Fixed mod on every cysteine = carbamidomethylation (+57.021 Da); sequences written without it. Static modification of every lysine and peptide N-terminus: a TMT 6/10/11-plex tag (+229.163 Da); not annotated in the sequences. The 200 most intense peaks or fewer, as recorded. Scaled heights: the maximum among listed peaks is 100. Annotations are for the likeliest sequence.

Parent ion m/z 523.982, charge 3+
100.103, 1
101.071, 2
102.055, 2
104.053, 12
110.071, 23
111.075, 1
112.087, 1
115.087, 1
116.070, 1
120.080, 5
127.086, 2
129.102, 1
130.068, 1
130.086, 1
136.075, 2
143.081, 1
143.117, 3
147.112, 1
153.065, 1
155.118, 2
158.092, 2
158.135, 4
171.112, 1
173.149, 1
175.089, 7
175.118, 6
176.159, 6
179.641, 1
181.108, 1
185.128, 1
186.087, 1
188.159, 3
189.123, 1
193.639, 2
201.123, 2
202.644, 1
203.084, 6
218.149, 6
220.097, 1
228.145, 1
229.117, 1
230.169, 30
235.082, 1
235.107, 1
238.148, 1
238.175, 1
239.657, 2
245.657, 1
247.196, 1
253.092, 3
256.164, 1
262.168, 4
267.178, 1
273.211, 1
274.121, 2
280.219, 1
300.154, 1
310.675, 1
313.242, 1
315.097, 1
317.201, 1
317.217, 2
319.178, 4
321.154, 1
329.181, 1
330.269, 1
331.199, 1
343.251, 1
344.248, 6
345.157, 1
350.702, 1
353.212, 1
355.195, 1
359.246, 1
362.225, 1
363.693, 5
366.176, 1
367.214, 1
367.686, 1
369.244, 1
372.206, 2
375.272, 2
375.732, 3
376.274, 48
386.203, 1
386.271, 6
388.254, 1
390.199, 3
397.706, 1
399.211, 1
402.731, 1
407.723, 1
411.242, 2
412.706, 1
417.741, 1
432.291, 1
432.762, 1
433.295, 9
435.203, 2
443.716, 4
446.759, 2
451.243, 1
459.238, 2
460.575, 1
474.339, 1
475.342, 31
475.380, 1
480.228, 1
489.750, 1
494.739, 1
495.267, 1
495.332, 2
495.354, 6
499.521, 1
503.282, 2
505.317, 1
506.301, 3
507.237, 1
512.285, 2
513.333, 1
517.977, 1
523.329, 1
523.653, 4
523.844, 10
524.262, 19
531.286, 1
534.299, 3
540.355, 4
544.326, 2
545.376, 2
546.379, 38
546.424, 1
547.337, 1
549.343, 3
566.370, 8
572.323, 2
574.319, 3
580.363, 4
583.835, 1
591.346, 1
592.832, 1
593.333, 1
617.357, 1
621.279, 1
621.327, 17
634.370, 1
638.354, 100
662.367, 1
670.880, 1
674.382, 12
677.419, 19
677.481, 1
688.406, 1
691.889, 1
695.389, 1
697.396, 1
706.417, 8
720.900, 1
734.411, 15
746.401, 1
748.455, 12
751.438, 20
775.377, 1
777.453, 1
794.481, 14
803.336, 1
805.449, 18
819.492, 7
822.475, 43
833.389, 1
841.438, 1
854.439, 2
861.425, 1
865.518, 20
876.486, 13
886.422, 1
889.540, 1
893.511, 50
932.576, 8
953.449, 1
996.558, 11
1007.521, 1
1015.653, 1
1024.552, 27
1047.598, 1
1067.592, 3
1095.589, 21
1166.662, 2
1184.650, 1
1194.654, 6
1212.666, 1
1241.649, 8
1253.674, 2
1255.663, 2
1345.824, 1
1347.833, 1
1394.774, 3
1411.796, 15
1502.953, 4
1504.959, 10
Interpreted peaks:
376.274,y1+ +K
475.342,y2+ +V
238.175,y2++
546.379,y3+ +A
677.419,y4+ +M
748.455,y5+ +A
819.492,y6+ +A
932.576,y7+ +L
1047.598,y8+ +D
1184.650,y9+ +H
592.832,y9++
386.271,b1+ +R
193.639,b1++
262.168,b2++ +H
638.354,b3+ +D
751.438,b4+ +L
822.475,b5+ +A
893.511,b6+ +A
1024.552,b7+ +M
1095.589,b8+ +A
1194.654,b9+ +V
359.246,y1-NH3+
505.317,b2-H2O+
506.301,b2-NH3+
621.327,b3-NH3+
310.675,b3-H2O++
734.411,b4-NH3+
367.214,b4-H2O++
805.449,b5-NH3+
876.486,b6-NH3+
1007.521,b7-NH3+
495.332,a2+
794.481,a5+
865.518,a6+
996.558,a7+
1067.592,a8+
1166.662,a9+
517.977,parent-H2O+++
115.087,internal-AA-CO
143.081,internal-AA
143.117,internal-AV-CO
171.112,internal-AV
175.089,internal-AM-CO
185.128,internal-LA
201.123,internal-DL-CO
203.084,internal-AM
229.117,internal-DL
253.092,internal-HD
256.164,internal-LAA
274.121,internal-AAM
300.154,internal-DLA
345.157,internal-AAMA
366.176,internal-HDL
104.053,immonium M
110.071,immonium H
112.087,immonium R-NH3
230.169,cleaved tag
111.075,immonium H iso1
Hits:
1. RHDLAAMAVK | very high, 99%
Intensity explained: 68%
Bond coverage: 9 of 9
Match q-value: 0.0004
Protein match: Uncharacterized protein (NEMVEDRAFT_v1g207973, A7S7G4)
Residues: 149-158
Precursor neutral mass: 1568.924 Da

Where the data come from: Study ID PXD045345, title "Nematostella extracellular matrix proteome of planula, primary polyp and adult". Organism(s): Nematostella vectensis. Conditions of this sample: material: decellularized mesoglea (extracellular matrix). Digestion enzyme: trypsin. Measured on Q Exactive.